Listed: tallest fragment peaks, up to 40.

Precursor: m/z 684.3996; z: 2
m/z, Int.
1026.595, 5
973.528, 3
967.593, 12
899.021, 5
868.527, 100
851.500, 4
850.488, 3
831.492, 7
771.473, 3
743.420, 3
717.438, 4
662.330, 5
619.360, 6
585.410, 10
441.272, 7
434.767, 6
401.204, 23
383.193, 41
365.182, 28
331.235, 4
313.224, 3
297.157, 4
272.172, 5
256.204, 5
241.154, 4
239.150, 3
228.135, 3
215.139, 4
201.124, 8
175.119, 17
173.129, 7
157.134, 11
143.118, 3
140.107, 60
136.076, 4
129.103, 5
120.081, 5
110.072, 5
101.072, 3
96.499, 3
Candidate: ESK[Propionyl]VPADLLK[Propionyl]R, probability 90%
Modified residues: propionylation on K3 and propionylation on K10
Formula: C61H106N16O19
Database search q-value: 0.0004
Source protein: DNA-dependent protein kinase catalytic subunit (PRKDC, P78527)
Taxon: Homo sapiens
Residues whose order the peaks leave open: E1-K3, A6-D7, L8-K10
Marked peaks:
175.119: y1
383.193: b3-H2O
401.204: b3
434.767: y7 2+
585.410: y4
771.473: y6
851.500: y7-NH3
868.527: y7
967.593: y8

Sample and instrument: The sample was taken from Homo sapiens. Sample conditions: strain: U2OS; material: cells (histone gel bands from total extract). Digestion of the proteins employed trypsin. Fragmentation was carried out by HCD, with Q Exactive HF as the instrument.